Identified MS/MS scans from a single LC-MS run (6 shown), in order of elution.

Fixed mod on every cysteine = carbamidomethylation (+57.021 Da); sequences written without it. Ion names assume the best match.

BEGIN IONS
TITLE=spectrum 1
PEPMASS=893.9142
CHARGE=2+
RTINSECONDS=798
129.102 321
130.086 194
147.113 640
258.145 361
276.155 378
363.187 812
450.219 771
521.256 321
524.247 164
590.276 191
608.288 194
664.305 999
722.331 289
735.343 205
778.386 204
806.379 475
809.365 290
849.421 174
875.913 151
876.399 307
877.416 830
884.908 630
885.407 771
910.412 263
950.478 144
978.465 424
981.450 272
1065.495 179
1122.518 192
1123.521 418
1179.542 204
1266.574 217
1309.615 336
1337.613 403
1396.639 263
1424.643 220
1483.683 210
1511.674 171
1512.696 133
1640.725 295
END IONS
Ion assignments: 147.113 -> y1 +K | 276.155 -> y2 +E | 363.187 -> y3 +S | 450.219 -> y4 +S | 521.256 -> y5 +A | 608.288 -> y6 +S | 722.331 -> y8 +GG | 809.365 -> y9 +S | 910.412 -> y10 +T | 981.450 -> y11 +A | 1123.521 -> y13 +AA | 664.305 -> b6 | 735.343 -> b7 +A | 806.379 -> b8 +A | 877.416 -> b9 +A | 978.465 -> b10 +T | 1065.495 -> b11 +S | 1122.518 -> b12 +G | 1179.542 -> b13 +G | 590.276 -> b13++ | 1266.574 -> b14 +S | 1337.613 -> b15 +A | 1424.643 -> b16 +S | 1511.674 -> b17 +S | 1640.725 -> b18 +E | 129.102 -> y1-H2O | 130.086 -> y1-NH3 | 258.145 -> y2-H2O | 524.247 -> b11-H2O++ | 778.386 -> a8 | 849.421 -> a9 | 1309.615 -> a15 | 1396.639 -> a16 | 1483.683 -> a17 | 884.908 -> parent-H2O++ | 885.407 -> parent-NH3++
Likeliest peptide: RGTSFDAAATSGGSASSEK - 99%

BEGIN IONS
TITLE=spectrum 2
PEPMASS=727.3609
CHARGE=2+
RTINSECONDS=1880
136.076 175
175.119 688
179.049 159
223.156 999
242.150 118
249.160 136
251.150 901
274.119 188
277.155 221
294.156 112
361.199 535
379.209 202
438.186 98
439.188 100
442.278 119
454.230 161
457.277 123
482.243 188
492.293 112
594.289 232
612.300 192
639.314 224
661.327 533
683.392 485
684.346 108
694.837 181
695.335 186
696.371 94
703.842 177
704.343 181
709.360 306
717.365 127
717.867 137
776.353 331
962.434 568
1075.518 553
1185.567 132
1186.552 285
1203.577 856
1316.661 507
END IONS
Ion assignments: 175.119 -> y1 +R | 661.327 -> y6 | 776.353 -> y7 +D | 962.434 -> y8 +W | 1075.518 -> y9 +L | 1203.577 -> y10 +Q | 1316.661 -> y11 +L | 251.150 -> b2 +HL | 379.209 -> b3 +Q | 492.293 -> b4 +L | 1185.567 -> y10-H2O | 1186.552 -> y10-NH3 | 361.199 -> b3-H2O | 223.156 -> a2 | 242.150 -> int LQ
Likeliest peptide: HLQLWDTAGQER - 99%

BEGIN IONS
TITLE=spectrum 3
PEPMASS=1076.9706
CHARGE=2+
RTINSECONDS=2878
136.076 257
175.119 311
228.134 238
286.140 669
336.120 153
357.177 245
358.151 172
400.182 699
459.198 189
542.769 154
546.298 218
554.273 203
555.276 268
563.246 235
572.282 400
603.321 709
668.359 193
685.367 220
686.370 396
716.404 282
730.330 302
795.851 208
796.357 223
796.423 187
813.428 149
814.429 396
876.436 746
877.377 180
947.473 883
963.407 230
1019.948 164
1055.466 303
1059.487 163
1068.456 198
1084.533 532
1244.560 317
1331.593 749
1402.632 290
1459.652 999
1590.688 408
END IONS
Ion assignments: 175.119 -> y1 +R | 546.298 -> y5 | 603.321 -> y6 +G | 716.404 -> y7 +I | 876.436 -> y8 +C | 947.473 -> y9 +A | 1084.533 -> y10 +H | 542.769 -> y10++ | 1244.560 -> y11 +C | 1331.593 -> y12 +S | 1402.632 -> y13 +A | 1459.652 -> y14 +G | 730.330 -> y14++ | 1590.688 -> y15 +M | 795.851 -> y15++ | 877.377 -> y16++ +Y | 963.407 -> y18++ +GD | 1019.948 -> y19++ +L | 228.134 -> b2 +(carb)-AL | 400.182 -> b4 +GD | 563.246 -> b5 +Y | 1068.456 -> parent-NH3++ | 286.140 -> int LGD | 336.120 -> int GDY | 136.076 -> Y immonium | 796.357 -> y15++ 13C
Likeliest peptide: (carb)-ALGDYMGASCHACIGGTNVR - 99%

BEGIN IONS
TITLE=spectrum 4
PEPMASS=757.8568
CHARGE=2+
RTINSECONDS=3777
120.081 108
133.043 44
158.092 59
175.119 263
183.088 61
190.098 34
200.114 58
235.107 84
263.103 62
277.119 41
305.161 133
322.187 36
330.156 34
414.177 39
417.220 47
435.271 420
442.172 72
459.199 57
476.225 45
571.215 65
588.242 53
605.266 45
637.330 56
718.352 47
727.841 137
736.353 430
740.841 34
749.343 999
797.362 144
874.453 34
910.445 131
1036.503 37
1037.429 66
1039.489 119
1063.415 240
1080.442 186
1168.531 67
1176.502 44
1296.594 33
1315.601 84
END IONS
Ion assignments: 175.119 -> y1 +R | 322.187 -> y2 +F | 435.271 -> y3 +L | 637.330 -> y5 +SD | 797.362 -> y6 +C | 910.445 -> y7 +L | 1039.489 -> y8 +E | 1168.531 -> y9 +E | 1315.601 -> y10 +F | 200.114 -> b1 +(carb)-R | 476.225 -> b3 +FE | 605.266 -> b4 +E | 718.352 -> b5 +L | 1080.442 -> b8 +CSD | 158.092 -> y1-NH3 | 305.161 -> y2-NH3 | 330.156 -> b2-NH3 | 459.199 -> b3-NH3 | 588.242 -> b4-NH3 | 1063.415 -> b8-NH3 | 1176.502 -> b9-NH3 | 749.343 -> parent-NH3++ | 277.119 -> int FE | 120.081 -> F immonium | 133.043 -> C(cam) immonium
Likeliest peptide: (carb)-RFEELCSDLFR - 99%

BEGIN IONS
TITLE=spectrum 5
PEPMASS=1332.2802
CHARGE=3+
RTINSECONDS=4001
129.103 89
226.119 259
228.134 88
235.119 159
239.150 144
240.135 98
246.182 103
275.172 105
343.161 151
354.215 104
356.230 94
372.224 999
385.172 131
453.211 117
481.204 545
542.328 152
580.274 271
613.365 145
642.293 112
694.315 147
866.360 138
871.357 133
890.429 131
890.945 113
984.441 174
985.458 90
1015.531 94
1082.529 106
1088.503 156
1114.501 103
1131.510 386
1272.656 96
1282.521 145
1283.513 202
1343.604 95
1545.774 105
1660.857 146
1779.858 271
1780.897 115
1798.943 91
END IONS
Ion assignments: 246.182 -> y2 +KV | 1015.531 -> y9 | 1272.656 -> y11 +WA | 1545.774 -> y13 +SW | 1779.858 -> y15 +PH | 890.429 -> y15++ | 1082.529 -> y19++ | 343.161 -> b3 +(carb)-AVE | 871.357 -> b7 | 984.441 -> b8 +L | 1131.510 -> b9 +F | 1343.604 -> b11 +PD | 356.230 -> y3-H2O | 385.172 -> int PDTA | 694.315 -> int PHSWW
Likeliest peptide: (carb)-AVEFHEDLFPDTAGCVPATDPHSWWAGDNQQVQKV - 90%

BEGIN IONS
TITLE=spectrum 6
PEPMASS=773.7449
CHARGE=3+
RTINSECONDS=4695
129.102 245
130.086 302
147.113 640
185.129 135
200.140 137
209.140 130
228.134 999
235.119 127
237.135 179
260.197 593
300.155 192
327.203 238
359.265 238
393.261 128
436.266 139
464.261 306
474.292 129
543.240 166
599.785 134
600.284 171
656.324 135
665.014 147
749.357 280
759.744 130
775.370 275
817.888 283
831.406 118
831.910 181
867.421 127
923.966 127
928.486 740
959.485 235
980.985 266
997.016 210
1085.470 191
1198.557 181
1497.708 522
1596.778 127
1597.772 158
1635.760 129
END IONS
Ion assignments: 147.113 -> y1 +K | 260.197 -> y2 +L | 359.265 -> y3 +V | 474.292 -> y4 +D | 928.486 -> y16++ | 997.016 -> y17++ +H | 665.014 -> y17+++ | 228.134 -> b2 +(carb)-AL | 327.203 -> b3 +V | 464.261 -> b4 +H | 831.406 -> b14++ | 980.985 -> b17++ +LAD | 129.102 -> y1-H2O | 130.086 -> y1-NH3 | 200.140 -> a2 | 436.266 -> a4 | 185.129 -> int LA | 209.140 -> int VH-CO | 235.119 -> int HP | 237.135 -> int VH | 300.155 -> int LAD | 831.910 -> b14++ 13C
Likeliest peptide: (carb)-ALVHPDLDRETEEILADVLK - 90%

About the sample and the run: The sample was obtained from Homo sapiens. Conditions of this sample: clinical group: histologically normal; time: adult; material: monocytes; extract: basic reversed-phase peptide fractionation; method: basic reversed-phase fractionation, LTQ Orbitrap Elite; fraction: 13. The fragmentation method was HCD.